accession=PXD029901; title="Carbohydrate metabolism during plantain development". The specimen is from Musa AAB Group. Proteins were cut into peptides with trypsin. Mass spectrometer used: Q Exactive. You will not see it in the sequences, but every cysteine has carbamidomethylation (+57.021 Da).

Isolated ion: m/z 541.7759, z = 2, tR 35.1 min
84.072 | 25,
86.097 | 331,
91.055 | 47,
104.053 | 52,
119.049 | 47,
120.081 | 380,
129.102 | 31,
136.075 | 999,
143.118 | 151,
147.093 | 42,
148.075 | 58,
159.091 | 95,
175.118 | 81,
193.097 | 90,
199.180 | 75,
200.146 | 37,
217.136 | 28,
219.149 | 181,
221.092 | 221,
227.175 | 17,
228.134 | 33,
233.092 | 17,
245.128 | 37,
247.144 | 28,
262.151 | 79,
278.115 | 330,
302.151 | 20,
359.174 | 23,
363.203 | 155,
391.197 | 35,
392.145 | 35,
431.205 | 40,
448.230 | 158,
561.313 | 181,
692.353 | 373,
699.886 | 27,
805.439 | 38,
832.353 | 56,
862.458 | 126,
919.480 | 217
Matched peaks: 86.097 is imm(L/I), 104.053 is imm(M), 136.075 is imm(Y), 159.091 is imm(W), 175.118 is y_1, 193.097 is a_2, 221.092 is b_2, 228.134 is int(GGI), 262.151 is y_2, 278.115 is b_3, 302.151 is int(GIM), 359.174 is int(GGIM), 363.203 is a_4, 391.197 is b_4, 431.205 is y_3-NH3, 448.230 is y_3, 561.313 is y_4, 692.353 is y_5, 805.439 is y_6, 862.458 is y_7, 919.480 is y_8
ID: YGGIMLWSR (prob. 65%) / YGGIMIWSR (prob. 30%)
Precursor neutral mass: 1081.537 Da